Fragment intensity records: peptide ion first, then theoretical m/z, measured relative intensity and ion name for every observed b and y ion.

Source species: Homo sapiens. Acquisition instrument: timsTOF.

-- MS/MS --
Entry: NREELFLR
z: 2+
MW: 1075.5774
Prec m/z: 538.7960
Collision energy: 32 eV
M/Z, I(rel), assignment
435.271, 94, y3
529.237, 78, b4
548.355, 88, y4
642.321, 87, b5
677.398, 100, y5
789.389, 98, b6
806.441, 54, y6
902.473, 57, b7

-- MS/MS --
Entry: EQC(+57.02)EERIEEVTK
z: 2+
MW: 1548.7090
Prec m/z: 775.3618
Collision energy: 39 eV
M/Z, I(rel), assignment
248.160, 100, y2
347.229, 98, y3
476.271, 40, y4
605.314, 38, y5
874.499, 54, y7
945.409, 94, b7
1003.542, 10, y8
1074.452, 51, b8
1302.563, 10, b10

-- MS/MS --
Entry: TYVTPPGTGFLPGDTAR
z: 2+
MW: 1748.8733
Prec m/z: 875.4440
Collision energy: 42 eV
M/Z, I(rel), assignment
265.118, 47, b2
347.204, 59, y3
364.187, 84, b3
465.234, 100, b4
519.252, 40, y5
562.287, 49, b5
616.305, 47, y6
659.340, 21, b6
716.361, 8, b7
729.389, 21, y7
817.409, 52, b8
874.431, 47, b9
876.457, 66, y8
933.479, 39, y9
1021.499, 20, b10
1034.526, 22, y10
1091.548, 66, y11
1188.601, 55, y12
1285.654, 71, y13
1288.657, 42, b13
1386.701, 28, y14

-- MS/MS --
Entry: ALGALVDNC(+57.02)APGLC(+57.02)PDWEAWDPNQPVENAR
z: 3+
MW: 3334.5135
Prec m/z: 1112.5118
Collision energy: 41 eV
M/Z, I(rel), assignment
360.199, 19, y3
426.271, 6, b5
489.242, 14, y4
512.762, 33, y9++
525.340, 28, b6
570.276, 32, y10++
588.310, 49, y5
640.366, 41, b7
663.315, 100, y11++
685.363, 33, y6
962.435, 49, y16++
985.477, 31, b10
1024.517, 29, y9
1139.544, 6, y10
1139.551, 59, b12
1176.029, 19, y20++
1252.635, 13, b13
1325.623, 18, y11
1412.666, 12, b14

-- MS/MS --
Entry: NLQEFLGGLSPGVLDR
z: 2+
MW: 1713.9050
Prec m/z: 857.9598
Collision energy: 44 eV
M/Z, I(rel), assignment
290.146, 96, y2
356.193, 76, b3
403.230, 63, y3
485.235, 75, b4
632.304, 55, b5
656.373, 81, y6
743.405, 100, y7
745.388, 40, b6
856.489, 25, y8
859.431, 44, b8
913.510, 50, y9
970.532, 76, y10
972.515, 8, b9
1083.616, 17, y11
1230.684, 16, y12

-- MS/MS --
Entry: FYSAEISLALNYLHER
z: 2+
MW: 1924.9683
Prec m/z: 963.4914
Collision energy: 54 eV
M/Z, I(rel), assignment
304.162, 18, y2
311.139, 68, b2
398.171, 47, b3
441.220, 57, y3
469.208, 39, b4
554.305, 59, y4
598.251, 100, b5
711.335, 10, b6
717.368, 26, y5
798.367, 35, b7
831.411, 36, y6
944.495, 39, y7
982.488, 49, b9
1015.532, 55, y8
1128.616, 40, y9
1215.648, 69, y10
1328.732, 78, y11
1457.775, 38, y12

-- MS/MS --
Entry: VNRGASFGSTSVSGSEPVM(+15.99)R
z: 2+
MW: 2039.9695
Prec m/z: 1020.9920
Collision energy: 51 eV
M/Z, I(rel), assignment
734.350, 63, y6
791.372, 100, y7
977.472, 52, y9
977.480, 39, b10
1064.504, 43, y10
1064.512, 60, b11
1163.580, 28, b12
1250.612, 15, b13
1394.666, 7, b15
1523.708, 22, b16

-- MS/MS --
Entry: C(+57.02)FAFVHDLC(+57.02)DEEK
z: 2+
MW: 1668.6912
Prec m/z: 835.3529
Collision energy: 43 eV
M/Z, I(rel), assignment
276.155, 100, y2
308.106, 92, b2
379.143, 66, b3
405.198, 46, y3
520.225, 75, y4
526.212, 70, b4
680.256, 25, y5
793.340, 52, y6
877.366, 9, b7
908.367, 58, y7
990.450, 13, b8
1045.426, 27, y8
1144.494, 48, y9
1291.562, 10, y10
1394.550, 50, b11

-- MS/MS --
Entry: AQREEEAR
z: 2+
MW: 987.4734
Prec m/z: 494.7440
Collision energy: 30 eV
M/Z, I(rel), assignment
246.156, 58, y2
375.199, 48, y3
485.247, 65, b4
504.241, 57, y4
614.289, 39, b5
633.284, 79, y5
743.332, 100, b6
789.385, 17, y6
814.369, 66, b7

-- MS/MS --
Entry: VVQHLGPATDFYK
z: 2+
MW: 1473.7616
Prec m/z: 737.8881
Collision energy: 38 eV
M/Z, I(rel), assignment
327.203, 67, b3
457.245, 45, y3
464.262, 40, b4
572.271, 50, y4
577.346, 99, b5
634.367, 45, b6
731.420, 83, b7
744.356, 73, y6
841.409, 59, y7
898.430, 100, y8
1011.515, 81, y9
1018.532, 40, b10
1148.573, 58, y10
1165.600, 57, b11
1328.663, 8, b12

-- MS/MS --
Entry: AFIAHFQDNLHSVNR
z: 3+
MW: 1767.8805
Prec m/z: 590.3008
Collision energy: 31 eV
M/Z, I(rel), assignment
219.113, 82, b2
306.664, 97, y5++
332.197, 29, b3
465.727, 55, b8++
475.262, 64, y4
612.321, 41, y5
615.305, 59, y10++
647.820, 83, b11++
683.834, 90, y11++
719.353, 100, y12++
775.895, 76, y13++
815.420, 8, b7
839.448, 36, y7
954.475, 34, y8
1082.534, 10, y9

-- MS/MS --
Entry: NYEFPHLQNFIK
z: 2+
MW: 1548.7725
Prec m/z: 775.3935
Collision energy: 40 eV
M/Z, I(rel), assignment
407.156, 58, b3
521.308, 91, y4
554.225, 55, b4
649.367, 69, y5
762.451, 26, y6
788.336, 57, b6
899.510, 52, y7
901.420, 24, b7
996.562, 25, y8
1143.522, 22, b9
1143.631, 100, y9
1290.590, 68, b10